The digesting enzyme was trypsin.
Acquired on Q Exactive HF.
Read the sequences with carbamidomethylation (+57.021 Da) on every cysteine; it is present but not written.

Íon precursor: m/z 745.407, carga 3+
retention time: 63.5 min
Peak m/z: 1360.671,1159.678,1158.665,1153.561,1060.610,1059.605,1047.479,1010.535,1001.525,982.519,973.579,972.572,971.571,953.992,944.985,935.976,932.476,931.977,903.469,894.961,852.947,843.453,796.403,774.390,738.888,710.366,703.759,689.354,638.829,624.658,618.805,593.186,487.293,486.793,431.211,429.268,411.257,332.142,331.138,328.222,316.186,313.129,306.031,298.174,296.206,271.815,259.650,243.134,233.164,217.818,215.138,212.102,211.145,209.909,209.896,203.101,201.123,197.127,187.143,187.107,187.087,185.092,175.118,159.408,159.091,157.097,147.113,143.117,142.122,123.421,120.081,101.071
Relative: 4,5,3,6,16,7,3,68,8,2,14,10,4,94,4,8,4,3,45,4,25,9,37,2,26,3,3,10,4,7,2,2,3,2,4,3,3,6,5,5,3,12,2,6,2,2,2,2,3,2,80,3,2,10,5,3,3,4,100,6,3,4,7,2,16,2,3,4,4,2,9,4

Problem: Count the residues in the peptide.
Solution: 19 residues.

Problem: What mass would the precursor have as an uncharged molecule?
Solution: 2233.199 Da, from (m/z − 1.00728) × 3.

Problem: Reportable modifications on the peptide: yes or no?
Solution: None to report.

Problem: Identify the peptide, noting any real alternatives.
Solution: {"TLITTLDVTNYRPEEISLR": "99%"}

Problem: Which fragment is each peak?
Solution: a2 (187.143), y16(2+) (953.992), b2 (215.138), y17(2+) (1010.535), y15(2+) (903.469), y13(2+) (796.403), y12(2+) (738.888), y14(2+) (852.947), y11(2+) (689.354), y7 (843.453), y17-H2O(2+) (1001.525), y1 (175.118), internal-ITT-H2O (298.174), b3 (328.222), y10(2+) (638.829), b2-H2O (197.127), y15-NH3(2+) (894.961), y11-NH3 (1360.671), internal-TT-H2O (185.092), y16-H2O(2+) (944.985), internal-TTLD (431.211), b4-H2O (411.257), b4 (429.268), internal-ITT (316.186), internal-TT (203.101), internal-VT (201.123), y8-NH3 (982.519), internal-EI (243.134)

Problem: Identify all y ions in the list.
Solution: y1, y7, y10, y11, y12, y13, y14, y15, y16 and y17.

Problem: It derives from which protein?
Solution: Heat shock protein homolog (LOC116303828, A0A6P8ISI5, Actinia tenebrosa), residues 6 to 24.

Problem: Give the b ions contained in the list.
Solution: b2, b3 and b4.